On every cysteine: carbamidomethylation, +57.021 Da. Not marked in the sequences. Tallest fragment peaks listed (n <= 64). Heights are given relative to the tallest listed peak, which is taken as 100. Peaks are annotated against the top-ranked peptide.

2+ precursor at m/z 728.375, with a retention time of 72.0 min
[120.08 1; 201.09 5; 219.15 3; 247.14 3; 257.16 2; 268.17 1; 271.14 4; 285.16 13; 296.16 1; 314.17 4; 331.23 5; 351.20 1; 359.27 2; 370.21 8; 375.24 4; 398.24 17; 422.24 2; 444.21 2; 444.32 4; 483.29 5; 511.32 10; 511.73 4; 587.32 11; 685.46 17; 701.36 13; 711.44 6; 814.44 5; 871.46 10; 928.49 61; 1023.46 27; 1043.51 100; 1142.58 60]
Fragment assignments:
- y3, 375.24
- y5, 587.32
- y6, 701.36
- y7, 814.44
- y8, 871.46
- y9, 928.49
- y10, 1043.51
- y11, 1142.58
- b2, 201.09
- b3, 314.17
- b3-H2O, 296.16
- GIN internal, 285.16
Ranking:
- EAIVDGGINPDSLR (0.99)
Modifications: none
Theoretical neutral mass: 1454.7365 Da
Matched intensity: 70%
Bond coverage: 9 of 13
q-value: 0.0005
Taxon: Homo sapiens
Order not fixed by the main ion series: E1-A2, P10-D11, S12-R14

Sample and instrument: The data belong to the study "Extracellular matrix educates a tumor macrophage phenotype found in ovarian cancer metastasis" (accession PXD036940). The sample material stems from Homo sapiens. Experimental condition: clinical group: ovarian cancer metastasis; extract: ECM enrichment, urea solubilization, trypsin digest. Protease for the digest: trypsin. The spectra were recorded on Q Exactive.